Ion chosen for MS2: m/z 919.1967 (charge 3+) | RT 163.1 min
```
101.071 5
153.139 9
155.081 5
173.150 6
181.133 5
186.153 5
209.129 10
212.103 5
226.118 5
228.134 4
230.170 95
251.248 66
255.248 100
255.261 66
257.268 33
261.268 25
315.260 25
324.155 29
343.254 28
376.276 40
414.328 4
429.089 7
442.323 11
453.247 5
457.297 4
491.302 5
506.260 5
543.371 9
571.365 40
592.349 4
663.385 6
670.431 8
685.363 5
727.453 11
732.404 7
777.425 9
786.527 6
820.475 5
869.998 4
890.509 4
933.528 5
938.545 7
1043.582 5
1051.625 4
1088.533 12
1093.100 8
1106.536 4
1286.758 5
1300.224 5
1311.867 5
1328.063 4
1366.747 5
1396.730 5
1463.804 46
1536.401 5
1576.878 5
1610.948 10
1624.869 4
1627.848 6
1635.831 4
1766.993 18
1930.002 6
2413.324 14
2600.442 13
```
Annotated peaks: no assignments
Plausible peptides: unknown
Measured neutral mass: 2754.568 Da

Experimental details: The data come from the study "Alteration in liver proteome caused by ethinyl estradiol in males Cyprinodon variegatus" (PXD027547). Sample source (organism): Cyprinodon variegatus. Conditions of this sample: run type: fraction series; material: liver; sex: male; TMT mix: 5 ethinyl estradiol 100 ng/L pools and 5 solvent control (DMSO) pools; time: 7 days exposure. Proteolysis: trypsin. Spectra were acquired on LTQ Orbitrap Elite.